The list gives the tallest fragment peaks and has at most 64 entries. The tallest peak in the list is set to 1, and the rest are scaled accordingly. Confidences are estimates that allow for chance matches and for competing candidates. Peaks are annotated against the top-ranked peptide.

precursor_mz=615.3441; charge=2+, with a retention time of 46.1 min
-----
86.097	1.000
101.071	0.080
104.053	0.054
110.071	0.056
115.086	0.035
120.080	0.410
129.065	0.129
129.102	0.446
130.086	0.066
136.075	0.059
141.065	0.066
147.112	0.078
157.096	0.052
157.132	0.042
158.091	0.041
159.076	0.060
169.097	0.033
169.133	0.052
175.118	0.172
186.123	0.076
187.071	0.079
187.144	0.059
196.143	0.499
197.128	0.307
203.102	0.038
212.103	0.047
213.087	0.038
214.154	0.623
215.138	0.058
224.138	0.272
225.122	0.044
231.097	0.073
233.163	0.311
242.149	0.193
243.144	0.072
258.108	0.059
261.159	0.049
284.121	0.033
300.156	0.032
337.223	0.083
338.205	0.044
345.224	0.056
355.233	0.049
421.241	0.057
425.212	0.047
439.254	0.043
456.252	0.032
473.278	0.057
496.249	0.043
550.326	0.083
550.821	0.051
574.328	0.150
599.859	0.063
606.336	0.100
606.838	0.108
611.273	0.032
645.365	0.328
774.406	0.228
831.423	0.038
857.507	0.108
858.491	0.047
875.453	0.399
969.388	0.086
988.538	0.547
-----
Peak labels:
immonium L/I	86.097
a1	101.071
y1-NH3	158.091
y1	175.118
LT-CO internal	187.144
LT-H2O internal	197.128
TE-CO internal	203.102
TE-H2O internal	213.087
a2	214.154
LT internal	215.138
b2-H2O	224.138
b2-NH3	225.122
TE internal	231.097
b2	242.149
b3-H2O	337.223
b3-NH3	338.205
y3	345.224
b3	355.233
b4-NH3	439.254
y4-NH3	456.252
y4	473.278
y5	574.328
precursor-H2O²⁺	606.336
precursor-H2O²⁺ isotope	606.838
y6	645.365
y7	774.406
y8	875.453
y9	988.538
Interpretation: QILTEATQGLR, 99%
PTMs: none | Elemental formula: C52H92N16O18 | Calculated monoisotopic mass: 1228.6776 Da | Precursor error: -3.2 ppm | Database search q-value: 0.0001 | Protein match: Uncharacterized protein (NITMOv2_4420, A0A0K2GIM0) | Location: 11-21 | Protein's organism: Nitrospira moscoviensis | Precursor neutral mass: 1228.674 Da | Order not fixed by the main ion series: Q1-I2, G9-L10

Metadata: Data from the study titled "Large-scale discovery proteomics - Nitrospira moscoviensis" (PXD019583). The sample analysed here came from Nitrospira moscoviensis. Digestion enzyme: trypsin. The mass spectrometer was Q Exactive.